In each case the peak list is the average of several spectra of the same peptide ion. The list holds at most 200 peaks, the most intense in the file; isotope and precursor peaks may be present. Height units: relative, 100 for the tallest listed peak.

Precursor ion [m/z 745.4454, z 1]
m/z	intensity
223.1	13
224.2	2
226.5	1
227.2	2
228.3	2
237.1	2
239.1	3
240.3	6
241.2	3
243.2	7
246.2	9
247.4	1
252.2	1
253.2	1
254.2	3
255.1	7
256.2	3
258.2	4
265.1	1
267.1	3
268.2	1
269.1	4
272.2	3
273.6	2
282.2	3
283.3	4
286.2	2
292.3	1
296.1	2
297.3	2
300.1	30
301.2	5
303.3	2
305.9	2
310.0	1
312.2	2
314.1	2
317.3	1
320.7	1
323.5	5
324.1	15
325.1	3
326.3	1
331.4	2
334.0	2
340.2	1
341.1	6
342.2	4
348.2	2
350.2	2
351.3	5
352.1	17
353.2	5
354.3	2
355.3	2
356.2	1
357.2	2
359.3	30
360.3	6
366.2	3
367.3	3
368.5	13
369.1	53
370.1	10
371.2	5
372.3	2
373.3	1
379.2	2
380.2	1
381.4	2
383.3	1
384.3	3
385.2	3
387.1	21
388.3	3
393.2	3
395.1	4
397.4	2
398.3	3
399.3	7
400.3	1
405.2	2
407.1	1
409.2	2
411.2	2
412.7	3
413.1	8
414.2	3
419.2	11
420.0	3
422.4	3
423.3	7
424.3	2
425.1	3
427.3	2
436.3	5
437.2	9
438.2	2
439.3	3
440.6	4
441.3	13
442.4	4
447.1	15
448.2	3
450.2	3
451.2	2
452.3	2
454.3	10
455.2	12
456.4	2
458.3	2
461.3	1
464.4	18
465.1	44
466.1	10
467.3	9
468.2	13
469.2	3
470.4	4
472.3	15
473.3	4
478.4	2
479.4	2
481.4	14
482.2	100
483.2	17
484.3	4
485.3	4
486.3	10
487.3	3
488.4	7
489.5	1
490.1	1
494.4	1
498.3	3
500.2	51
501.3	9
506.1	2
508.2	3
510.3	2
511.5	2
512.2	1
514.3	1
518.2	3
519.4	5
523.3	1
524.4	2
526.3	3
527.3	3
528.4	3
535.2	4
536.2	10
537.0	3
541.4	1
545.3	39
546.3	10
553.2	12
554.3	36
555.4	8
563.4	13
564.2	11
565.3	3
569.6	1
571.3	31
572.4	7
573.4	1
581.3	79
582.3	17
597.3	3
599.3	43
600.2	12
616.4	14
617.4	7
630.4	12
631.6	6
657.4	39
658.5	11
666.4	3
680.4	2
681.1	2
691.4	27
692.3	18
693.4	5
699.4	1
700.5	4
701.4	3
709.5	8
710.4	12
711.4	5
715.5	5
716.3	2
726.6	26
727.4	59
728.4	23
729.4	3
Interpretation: SLGELVK
Assignment confidence: 99%
Other contenders: none
Modified residues: none
Elemental formula: C33H60N8O11
Matched intensity: 36%
Source protein: Peptide transporter CstA (cstA, P15078)
Protein positions: 146-152
Order not shown by the fragments: S1-L2, G3-E4
Annotation: {"246.2": "y2", "545.3": "y5", "387.1": "b4", "500.2": "b5", "599.3": "b6", "369.1": "b4-H2O", "482.2": "b5-H2O", "581.3": "b6-H2O", "571.3": "a6", "727.4": "precursor-H2O", "370.1": "b4-H2O 13C", "388.3": "b4 13C", "483.2": "b5-H2O 13C", "501.3": "b5 13C", "546.3": "y5 13C", "582.3": "b6-H2O 13C", "600.2": "b6 13C"}

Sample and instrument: Source organism: Escherichia coli. The experiment used CID for fragmentation. Fragments were measured at unit resolution, so match them within 0.5 m/z.